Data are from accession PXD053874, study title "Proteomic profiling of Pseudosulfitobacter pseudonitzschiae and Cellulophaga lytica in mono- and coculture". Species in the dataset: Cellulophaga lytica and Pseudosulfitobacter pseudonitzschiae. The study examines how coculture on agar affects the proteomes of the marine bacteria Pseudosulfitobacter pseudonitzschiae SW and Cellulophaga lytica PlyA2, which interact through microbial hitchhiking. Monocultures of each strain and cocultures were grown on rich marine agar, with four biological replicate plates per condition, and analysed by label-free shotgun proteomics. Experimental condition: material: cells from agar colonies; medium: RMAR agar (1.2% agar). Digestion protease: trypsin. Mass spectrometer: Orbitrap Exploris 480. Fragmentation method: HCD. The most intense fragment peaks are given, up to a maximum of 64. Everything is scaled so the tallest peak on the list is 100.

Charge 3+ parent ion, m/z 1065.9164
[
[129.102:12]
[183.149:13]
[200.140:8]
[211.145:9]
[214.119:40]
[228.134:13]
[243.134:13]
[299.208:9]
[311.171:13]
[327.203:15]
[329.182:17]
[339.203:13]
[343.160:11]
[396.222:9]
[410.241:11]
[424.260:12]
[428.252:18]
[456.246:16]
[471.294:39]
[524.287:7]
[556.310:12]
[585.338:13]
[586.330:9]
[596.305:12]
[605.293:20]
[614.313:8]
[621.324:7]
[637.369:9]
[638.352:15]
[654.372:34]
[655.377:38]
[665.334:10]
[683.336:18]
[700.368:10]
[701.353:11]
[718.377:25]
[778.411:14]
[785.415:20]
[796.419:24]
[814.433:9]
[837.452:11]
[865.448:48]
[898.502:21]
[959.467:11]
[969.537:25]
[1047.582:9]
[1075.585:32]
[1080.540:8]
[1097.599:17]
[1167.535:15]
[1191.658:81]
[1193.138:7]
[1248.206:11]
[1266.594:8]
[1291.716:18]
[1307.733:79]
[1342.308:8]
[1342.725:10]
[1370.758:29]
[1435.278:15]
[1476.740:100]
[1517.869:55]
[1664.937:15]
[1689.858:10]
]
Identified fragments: 471.294 y4, 585.338 y5 +N, 785.415 y7 +EA, 898.502 y8 +L, 969.537 y9 +A, 1097.599 y10 +Q, 1307.733 y12 +PL, 654.372 y12(2+), 1517.869 y14 +PI, 1664.937 y15 +F, 1191.658 y21(2+), 1248.206 y22(2+) +I, 1291.716 y23(2+) +S, 1370.758 y25(2+) +GT, 1435.278 y26(2+) +E, 214.119 b3 +GGV, 327.203 b4 +L, 456.246 b5 +E, 614.313 b7 +GT, 701.353 b8 +S, 814.433 b9 +I, 129.102 y1-H2O, 596.305 b7-H2O, 683.336 b8-H2O, 796.419 b9-H2O, 299.208 a4, 428.252 a5, 183.149 IP-CO internal, 211.145 IP internal, 243.134 LE internal, 339.203 PLQ internal, 410.241 PLQA internal, 605.293 PDTYK internal, 718.377 PDTYKL internal
Assignment: GGVLEGTSIPDTYKLFPIPLQALEANPNLK 0.99
Formula: C147H235N35O44
Precursor error: +1.5 ppm
Explained intensity: 61%
Bonds covered: 15 of 29
Measured neutral mass: 3194.727 Da
Probable second peptide in the scan: NITINVPIVSAAMDTVTESR, 2+, precursor 1066.06. Ions: 228.134 b2, 329.182 b3, 556.310 b5, 655.377 b6, 1167.535 y11, 1266.594 y12, 1476.740 y14, 1689.858 y16